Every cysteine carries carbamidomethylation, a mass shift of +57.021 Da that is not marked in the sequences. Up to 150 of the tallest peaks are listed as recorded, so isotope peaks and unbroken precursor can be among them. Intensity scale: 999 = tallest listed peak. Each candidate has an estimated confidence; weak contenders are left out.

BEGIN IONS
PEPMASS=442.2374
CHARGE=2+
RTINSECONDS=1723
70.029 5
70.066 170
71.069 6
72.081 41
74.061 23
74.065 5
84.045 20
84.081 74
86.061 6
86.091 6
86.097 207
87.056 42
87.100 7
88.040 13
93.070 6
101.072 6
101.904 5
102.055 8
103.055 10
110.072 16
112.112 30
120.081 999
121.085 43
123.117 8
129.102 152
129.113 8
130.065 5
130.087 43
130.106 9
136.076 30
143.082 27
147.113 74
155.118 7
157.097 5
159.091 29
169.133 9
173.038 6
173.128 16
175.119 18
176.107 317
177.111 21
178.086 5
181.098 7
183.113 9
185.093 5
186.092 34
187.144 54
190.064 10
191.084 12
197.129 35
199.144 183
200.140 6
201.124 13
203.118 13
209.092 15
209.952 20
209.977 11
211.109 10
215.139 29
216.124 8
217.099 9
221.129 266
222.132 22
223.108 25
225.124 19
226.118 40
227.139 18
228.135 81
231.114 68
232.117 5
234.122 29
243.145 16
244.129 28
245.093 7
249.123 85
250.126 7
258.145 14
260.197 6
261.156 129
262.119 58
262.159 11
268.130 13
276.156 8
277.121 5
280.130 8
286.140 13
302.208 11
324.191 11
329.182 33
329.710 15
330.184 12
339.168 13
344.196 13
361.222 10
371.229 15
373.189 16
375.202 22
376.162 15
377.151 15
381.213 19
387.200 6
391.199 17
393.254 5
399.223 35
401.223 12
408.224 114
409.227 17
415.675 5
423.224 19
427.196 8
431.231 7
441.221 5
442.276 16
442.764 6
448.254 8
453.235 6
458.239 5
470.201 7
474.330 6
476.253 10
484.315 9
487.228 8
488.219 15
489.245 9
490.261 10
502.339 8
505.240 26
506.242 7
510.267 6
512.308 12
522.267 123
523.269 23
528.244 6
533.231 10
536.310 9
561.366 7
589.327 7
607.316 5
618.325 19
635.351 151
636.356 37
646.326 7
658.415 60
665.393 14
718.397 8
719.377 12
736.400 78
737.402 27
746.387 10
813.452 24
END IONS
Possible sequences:
- FTLNFNK (0.99)
Modified residues: none; Elemental formula: C42H62N10O11; Monoisotopic mass: 882.4600 Da; Precursor mass error: +0.3 ppm; Cleavages seen: 6 of 6
Ions assigned: 74.061 [Imm-T], 84.081 [Imm-K-NH3], 86.097 [Imm-L/I], 87.056 [Imm-N], 87.100 [Imm-L/I iso1], 120.081 [Imm-F], 121.085 [Imm-F iso1], 129.102 [y1-H2O], 130.087 [y1-NH3], 147.113 [y1], 187.144 [int TL-CO], 197.129 [int TL-H2O], 200.140 [int LN-CO], 215.139 [int TL], 221.129 [a2], 222.132 [a2 iso1], 228.135 [int LN], 231.114 [b2-H2O], 232.117 [b2-H2O iso1], 234.122 [int NF-CO], 243.145 [y2-H2O], 244.129 [y2-NH3], 249.123 [b2], 250.126 [b2 iso1], 261.156 [y2], 262.119 [int NF], 262.159 [y2 iso1], 329.182 [int TLN], 330.184 [int TLN iso1], 344.196 [b3-H2O], 375.202 [int LNF], 376.162 [int NFN], 391.199 [y3-NH3], 408.224 [y3], 409.227 [y3 iso1], 448.254 [a4], 458.239 [b4-H2O], 476.253 [b4], 489.245 [int LNFN], 505.240 [y4-NH3], 506.242 [y4-NH3 iso1], 522.267 [y4], 523.269 [y4 iso1], 618.325 [y5-NH3], 635.351 [y5], 636.356 [y5 iso1], 719.377 [y6-NH3], 736.400 [y6], 737.402 [y6 iso1]

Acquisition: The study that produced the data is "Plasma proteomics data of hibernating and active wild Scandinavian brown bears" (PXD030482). The sample was taken from Ursus arctos arctos. Sample details: material: blood plasma (EDTA); extract: 50K MWCO filter permeate. The digestion used trypsin. Instrument: Q Exactive HF (fragmentation by HCD).